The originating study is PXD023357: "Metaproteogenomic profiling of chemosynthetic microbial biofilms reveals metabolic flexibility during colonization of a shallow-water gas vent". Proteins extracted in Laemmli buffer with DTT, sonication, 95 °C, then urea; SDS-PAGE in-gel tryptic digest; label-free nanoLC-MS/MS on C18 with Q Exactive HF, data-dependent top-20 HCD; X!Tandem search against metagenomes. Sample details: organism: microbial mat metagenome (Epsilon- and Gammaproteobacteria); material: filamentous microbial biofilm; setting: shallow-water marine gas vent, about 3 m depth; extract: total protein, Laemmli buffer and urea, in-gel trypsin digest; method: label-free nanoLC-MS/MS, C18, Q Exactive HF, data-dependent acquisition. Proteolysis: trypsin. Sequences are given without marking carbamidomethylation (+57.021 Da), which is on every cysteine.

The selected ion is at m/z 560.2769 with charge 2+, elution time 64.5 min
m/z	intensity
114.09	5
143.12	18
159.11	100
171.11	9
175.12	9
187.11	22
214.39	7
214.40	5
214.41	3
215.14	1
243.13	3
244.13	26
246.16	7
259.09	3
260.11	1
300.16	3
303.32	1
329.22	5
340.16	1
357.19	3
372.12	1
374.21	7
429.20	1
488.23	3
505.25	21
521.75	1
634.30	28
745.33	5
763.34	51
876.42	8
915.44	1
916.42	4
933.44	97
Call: SVGLET[Formyl]MQAR 0.90
Modified residues: formylation on T6 | Elemental formula: C45H78N14O17S | Calculated monoisotopic mass: 1118.5390 Da | Precursor mass error: +0.2 ppm | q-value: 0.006 | Precursor neutral mass: 1118.539 Da
Annotation:
- internal GL-CO, 143.12
- a2+, 159.11
- internal GL, 171.11
- y1+, 175.12
- b2+, 187.11
- internal LE-CO, 215.14
- internal LE, 243.13
- b3+, 244.13
- y2+, 246.16
- internal ET[Formyl], 259.09
- internal MQ, 260.11
- internal GLE, 300.16
- y3-NH3+, 357.19
- y3+, 374.21
- internal GLET[Formyl], 429.20
- y4-NH3+, 488.23
- y4+, 505.25
- y5+, 634.30
- y6-H2O+, 745.33
- y6+, 763.34
- y7+, 876.42
- y8-H2O+, 915.44
- y8-NH3+, 916.42
- y8+, 933.44